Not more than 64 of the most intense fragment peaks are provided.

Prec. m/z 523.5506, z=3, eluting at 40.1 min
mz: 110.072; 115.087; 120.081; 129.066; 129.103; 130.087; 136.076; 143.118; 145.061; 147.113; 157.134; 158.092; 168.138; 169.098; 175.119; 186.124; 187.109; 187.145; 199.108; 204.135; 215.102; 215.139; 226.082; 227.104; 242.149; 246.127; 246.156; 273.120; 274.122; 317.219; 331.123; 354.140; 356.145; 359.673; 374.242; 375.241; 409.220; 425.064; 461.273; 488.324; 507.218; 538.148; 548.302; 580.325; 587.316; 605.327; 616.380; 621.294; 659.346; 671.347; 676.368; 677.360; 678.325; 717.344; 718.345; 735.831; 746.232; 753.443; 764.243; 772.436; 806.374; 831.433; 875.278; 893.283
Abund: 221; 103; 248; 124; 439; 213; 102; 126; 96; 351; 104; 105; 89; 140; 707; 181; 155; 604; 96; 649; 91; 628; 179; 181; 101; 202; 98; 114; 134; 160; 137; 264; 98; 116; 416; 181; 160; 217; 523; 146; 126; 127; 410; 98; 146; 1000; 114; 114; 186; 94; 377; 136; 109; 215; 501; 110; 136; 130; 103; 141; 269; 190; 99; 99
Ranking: {"ENQIPEEAGSSGLGK with an iron(III) ion in place of three protons (+52.911 Da); the site is not settled": "probable, 90%"}
Protein: PCNA-associated factor (PCLAF, Q15004)
Position in protein: 79-93
Observed mass: 1567.630 Da
Fragment assignments: 147.113 (y1 +K); 204.135 (y2 +G); 317.219 (y3 +L); 374.242 (y4 +G); 461.273 (y5 +S); 548.302 (y6 +S); 605.327 (y7 +G); 676.368 (y8 +A); 425.064 (b3 +E(fe)NQ); 538.148 (b4 +I); 764.243 (b6 +PE); 893.283 (b7 +E); 129.103 (y1-H2O); 130.087 (y1-NH3); 186.124 (y2-H2O); 187.109 (y2-NH3); 587.316 (y7-H2O); 746.232 (b6-H2O); 875.278 (b7-H2O); 356.145 (int. PEE)

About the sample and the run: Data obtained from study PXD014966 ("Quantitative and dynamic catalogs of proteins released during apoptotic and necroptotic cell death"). Derived from Homo sapiens. Sample details: time: 7 h; method: label-free. The digesting enzyme was trypsin. The data were collected using HCD fragmentation.